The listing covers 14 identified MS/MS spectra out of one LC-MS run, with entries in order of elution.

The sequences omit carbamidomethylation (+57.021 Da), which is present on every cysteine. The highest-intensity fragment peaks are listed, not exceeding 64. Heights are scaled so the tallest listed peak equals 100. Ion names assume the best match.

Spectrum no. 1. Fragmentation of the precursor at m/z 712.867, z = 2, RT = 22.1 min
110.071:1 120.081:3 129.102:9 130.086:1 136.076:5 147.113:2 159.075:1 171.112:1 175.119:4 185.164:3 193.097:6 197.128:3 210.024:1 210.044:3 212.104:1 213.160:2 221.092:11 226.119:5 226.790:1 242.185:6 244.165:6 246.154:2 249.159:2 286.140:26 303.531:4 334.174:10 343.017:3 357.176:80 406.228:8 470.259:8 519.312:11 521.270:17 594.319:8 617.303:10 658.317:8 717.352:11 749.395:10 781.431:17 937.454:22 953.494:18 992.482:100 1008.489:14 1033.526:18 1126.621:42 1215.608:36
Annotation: y1 = 147.11, y4 = 406.23, y5 = 519.31, y9 = 992.48, b2 = 221.09, b3 = 334.17, y1-H2O = 129.10, y1-NH3 = 130.09, y11-NH3(2+) = 594.32, a2 = 193.10, immonium Y = 136.08
Peptide call: GYLVSQEEIGTTK - almost certain
Modifications: none | Intensity explained: 31% | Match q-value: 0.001

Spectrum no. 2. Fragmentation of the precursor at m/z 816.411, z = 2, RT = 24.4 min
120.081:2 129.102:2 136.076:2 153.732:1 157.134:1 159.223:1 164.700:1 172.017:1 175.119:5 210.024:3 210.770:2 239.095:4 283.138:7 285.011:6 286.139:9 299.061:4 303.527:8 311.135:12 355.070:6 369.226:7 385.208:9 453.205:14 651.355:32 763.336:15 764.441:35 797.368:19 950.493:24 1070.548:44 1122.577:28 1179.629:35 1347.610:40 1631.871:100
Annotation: y1 = 175.12, y3 = 369.23, y6 = 651.36, y7 = 764.44, y9 = 950.49, y11 = 1122.58, y12 = 1179.63, b4 = 311.14, b6 = 453.21, a4 = 283.14
Peptide call: [Gln->pyro-Glu]-QAGAAAGTAADLPGQPPR - highly likely
Modifications: cyclisation to pyroglutamate on the N-terminus | Intensity explained: 41% | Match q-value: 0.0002

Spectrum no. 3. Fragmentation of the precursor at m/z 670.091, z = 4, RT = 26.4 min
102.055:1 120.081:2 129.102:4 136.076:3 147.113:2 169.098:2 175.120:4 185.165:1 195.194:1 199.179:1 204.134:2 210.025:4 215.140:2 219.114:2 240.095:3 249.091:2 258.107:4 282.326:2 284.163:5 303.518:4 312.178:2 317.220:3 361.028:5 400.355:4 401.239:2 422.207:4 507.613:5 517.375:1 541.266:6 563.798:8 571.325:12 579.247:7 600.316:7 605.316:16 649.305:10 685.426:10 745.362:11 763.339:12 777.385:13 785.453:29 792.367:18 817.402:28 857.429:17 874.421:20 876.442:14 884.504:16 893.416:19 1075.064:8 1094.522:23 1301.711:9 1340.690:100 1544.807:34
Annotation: y1 = 147.11, y2 = 204.13, y3 = 317.22, y7 = 763.34, y8 = 876.44, y15(2+) = 745.36, b12 = 1301.71, b15 = 1544.81, y1-H2O = 129.10, b17-NH3(2+) = 857.43, immonium E = 102.06
Peptide call: VRQEAVVAHTPIEGGEGALSDEDLGK - highly likely
Modifications: none | Intensity explained: 21% | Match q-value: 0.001

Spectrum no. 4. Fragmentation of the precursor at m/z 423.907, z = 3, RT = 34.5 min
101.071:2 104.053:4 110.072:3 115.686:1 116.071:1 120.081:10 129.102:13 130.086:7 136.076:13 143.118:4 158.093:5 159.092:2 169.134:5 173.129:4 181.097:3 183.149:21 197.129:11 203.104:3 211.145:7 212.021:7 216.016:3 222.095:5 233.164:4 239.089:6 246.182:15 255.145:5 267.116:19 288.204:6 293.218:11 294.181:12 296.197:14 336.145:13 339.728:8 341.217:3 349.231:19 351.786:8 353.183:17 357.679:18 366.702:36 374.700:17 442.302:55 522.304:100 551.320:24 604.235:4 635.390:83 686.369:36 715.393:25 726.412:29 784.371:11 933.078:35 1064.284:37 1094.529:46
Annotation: y2 = 246.18, y3(2+) = 173.13, y4 = 442.30, y6 = 686.37, y1-NH3 = 130.09, a2 = 129.10
Peptide call: VGLNSIEDPVVK - highly likely
Modifications: none | Intensity explained: 15% | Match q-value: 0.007

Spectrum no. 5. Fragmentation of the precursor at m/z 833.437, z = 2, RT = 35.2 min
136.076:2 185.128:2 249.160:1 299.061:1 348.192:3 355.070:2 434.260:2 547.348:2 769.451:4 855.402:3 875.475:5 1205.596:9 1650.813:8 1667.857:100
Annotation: y4 = 434.26, y5 = 547.35, y8 = 875.48, y11 = 1205.60, b2 = 185.13, b3 = 348.19, immonium Y = 136.08
Peptide call: AIYISNEEAQLTVSK - highly likely
Modifications: none | Intensity explained: 17% | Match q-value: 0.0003

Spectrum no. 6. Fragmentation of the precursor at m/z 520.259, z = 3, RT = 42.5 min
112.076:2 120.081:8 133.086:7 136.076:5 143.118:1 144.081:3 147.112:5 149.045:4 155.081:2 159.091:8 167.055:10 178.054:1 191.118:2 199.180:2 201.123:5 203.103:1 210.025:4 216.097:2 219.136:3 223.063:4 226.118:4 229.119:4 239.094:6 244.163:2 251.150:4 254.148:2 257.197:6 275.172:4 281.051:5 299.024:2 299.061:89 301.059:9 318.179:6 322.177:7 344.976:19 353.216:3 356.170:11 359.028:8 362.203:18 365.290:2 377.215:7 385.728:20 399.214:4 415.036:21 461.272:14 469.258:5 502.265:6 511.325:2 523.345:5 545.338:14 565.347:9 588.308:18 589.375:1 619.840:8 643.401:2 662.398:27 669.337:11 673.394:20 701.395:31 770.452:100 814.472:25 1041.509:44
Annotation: y1 = 147.11, y3 = 275.17, y4 = 362.20, y5 = 461.27, b3 = 356.17, b4 = 469.26, b6 = 669.34, y2-NH3 = 201.12, a2 = 191.12, immonium F = 120.08, immonium W = 159.09
Peptide call: AFHLEAENWVSGAK - highly likely
Modifications: none | Intensity explained: 13% | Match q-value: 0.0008

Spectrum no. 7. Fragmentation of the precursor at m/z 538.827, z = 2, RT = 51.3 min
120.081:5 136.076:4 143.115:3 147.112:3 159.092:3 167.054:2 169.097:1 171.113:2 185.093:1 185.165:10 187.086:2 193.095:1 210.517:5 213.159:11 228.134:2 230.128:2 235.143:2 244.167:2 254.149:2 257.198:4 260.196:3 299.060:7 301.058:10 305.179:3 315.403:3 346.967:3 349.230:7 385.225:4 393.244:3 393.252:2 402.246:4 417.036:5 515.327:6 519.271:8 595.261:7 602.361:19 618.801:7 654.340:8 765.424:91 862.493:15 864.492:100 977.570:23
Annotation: y3 = 402.25, y4 = 515.33, y5 = 602.36, y6 = 765.42, y7 = 864.49, y8 = 977.57, b2 = 213.16, a2 = 185.17, LN internal = 228.13, immonium Y = 136.08
Peptide call: VLVYSLLNR - almost certain
Modifications: none | Intensity explained: 67% | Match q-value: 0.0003

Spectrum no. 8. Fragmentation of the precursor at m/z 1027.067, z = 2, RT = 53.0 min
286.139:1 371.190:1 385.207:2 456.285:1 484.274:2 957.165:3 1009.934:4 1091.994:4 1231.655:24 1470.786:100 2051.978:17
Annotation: y12 = 1231.66, y15 = 1470.79, b3 = 286.14, b4 = 385.21, b5 = 484.27, GDVV internal = 371.19
Peptide call: LGDVVVPAAPSQVSTSVSAIR - highly likely
Modifications: none | Intensity explained: 82% | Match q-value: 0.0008

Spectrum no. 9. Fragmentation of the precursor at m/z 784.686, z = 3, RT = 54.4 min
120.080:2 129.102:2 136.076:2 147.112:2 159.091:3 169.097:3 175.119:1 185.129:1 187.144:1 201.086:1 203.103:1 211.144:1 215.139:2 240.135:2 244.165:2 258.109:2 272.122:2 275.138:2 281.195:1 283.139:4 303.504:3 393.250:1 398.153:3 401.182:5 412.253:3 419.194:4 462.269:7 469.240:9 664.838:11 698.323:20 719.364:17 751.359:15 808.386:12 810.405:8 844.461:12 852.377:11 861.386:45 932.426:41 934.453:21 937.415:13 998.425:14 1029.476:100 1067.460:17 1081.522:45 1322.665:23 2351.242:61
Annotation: y6 = 698.32, y7 = 861.39, y8 = 932.43, y9 = 1029.48, b8 = 751.36, b9 = 808.39, b10 = 937.42, PA internal = 169.10, EA internal = 201.09, PAA internal = 240.14, AGE internal = 258.11, EAA internal = 272.12, immonium F = 120.08, immonium Y = 136.08
Peptide call: VPEPAAGEGEEAADPAYGGRFDF - highly likely
Modifications: none | Intensity explained: 47% | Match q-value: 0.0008

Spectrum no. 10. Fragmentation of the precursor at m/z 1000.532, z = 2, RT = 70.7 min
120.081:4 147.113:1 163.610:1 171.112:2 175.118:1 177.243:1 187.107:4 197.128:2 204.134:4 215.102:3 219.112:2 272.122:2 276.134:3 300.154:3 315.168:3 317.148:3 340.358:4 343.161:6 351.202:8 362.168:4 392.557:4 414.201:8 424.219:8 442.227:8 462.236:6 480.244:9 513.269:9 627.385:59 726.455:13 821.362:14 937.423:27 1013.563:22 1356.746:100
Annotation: y1 = 147.11, y6 = 627.39, y7 = 726.46, y10 = 1013.56, y13 = 1356.75, b3 = 300.15, b5 = 442.23, b6 = 513.27, b5-H2O = 424.22, AV internal = 171.11, PV internal = 197.13, immonium F = 120.08
Peptide call: EAVAAAMPVFGTEVPLAQAK - highly likely
Modifications: none | Intensity explained: 66% | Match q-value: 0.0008

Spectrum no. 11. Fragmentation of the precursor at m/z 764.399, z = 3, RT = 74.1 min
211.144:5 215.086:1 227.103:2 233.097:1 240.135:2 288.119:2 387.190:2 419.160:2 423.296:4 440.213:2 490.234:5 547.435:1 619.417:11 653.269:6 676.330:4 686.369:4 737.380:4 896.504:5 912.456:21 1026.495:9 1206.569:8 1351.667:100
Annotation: y6 = 686.37, y8 = 912.46, y9 = 1026.50, y12 = 1351.67, y12(2+) = 676.33, b2 = 233.10, b4 = 419.16, b2-H2O = 215.09, PL internal = 211.14, PE internal = 227.10, TEG internal = 288.12, TEGV internal = 387.19, PLVI internal = 423.30, PEVN internal = 440.21, PEAMSH internal = 653.27
Peptide call: MTEGVPLVIPEVNPEAMSHIK - highly likely
Modifications: none | Intensity explained: 82% | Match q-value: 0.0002

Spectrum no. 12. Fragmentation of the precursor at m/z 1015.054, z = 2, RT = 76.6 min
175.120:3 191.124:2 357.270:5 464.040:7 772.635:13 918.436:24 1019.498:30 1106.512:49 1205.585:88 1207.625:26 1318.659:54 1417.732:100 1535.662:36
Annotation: y1 = 175.12, y8 = 918.44, y9 = 1019.50, y10 = 1106.51, y11 = 1205.59, y12 = 1318.66, y13 = 1417.73
Peptide call: ILGGTGIVIVSTPEGLMTDR - highly likely
Modifications: none | Intensity explained: 80% | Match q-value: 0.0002

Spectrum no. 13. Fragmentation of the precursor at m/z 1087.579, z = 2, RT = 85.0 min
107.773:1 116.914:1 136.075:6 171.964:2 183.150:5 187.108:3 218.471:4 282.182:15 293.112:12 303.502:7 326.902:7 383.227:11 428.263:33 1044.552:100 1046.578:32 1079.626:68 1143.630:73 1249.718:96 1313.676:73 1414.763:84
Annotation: y4 = 428.26, y10 = 1044.55, y11 = 1143.63, y14 = 1414.76, b2 = 187.11, y11-CH4SO = 1079.63, PLA internal = 282.18, YE internal = 293.11, PLAT internal = 383.23, immonium Y = 136.08
Peptide call: SVYEPLATGLVAVDAM[Oxidation]IPVGR - highly likely
Modifications: oxidation on M16 | Intensity explained: 64% | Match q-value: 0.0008

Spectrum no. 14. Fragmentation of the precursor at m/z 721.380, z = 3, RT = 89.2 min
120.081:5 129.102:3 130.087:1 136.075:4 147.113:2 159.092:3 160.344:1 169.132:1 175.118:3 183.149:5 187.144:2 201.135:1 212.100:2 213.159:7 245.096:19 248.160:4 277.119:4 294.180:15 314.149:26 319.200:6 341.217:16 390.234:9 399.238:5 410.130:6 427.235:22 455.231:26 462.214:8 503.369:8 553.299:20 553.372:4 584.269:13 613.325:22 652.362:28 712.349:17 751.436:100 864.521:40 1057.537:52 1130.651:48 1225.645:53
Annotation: y1 = 147.11, y2 = 248.16, y3 = 319.20, y4 = 390.23, y5 = 553.30, y6 = 652.36, y7 = 751.44, y8 = 864.52, b4 = 455.23, y1-H2O = 129.10, y1-NH3 = 130.09, a4 = 427.24, IV internal = 213.16, PM[Oxidation] internal = 245.10, immonium F = 120.08, immonium Y = 136.08
Peptide call: [Gln->pyro-Glu]-QFVPM[Oxidation]PIEQQTIVVYAATK - almost certain
Modifications: cyclisation to pyroglutamate on the N-terminus and oxidation on M5 | Intensity explained: 48% | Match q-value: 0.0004

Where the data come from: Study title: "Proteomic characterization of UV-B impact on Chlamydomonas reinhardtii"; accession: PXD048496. Sample origin: Chlamydomonas reinhardtii. Cells disrupted with glass beads; membrane-enriched pellet solubilized in SDS/Laemmli, stacked in NuPAGE gel, in-gel trypsin digestion; nanoLC-MS/MS on a C18 column with 120-min gradient, Q Exactive HF, label-free. The sample: material: cells, membrane-enriched pellet; treatment: UV-B; time: 16 h; medium: High Salt Medium. Digestion: trypsin. Measurements were performed with Q Exactive HF as the instrument.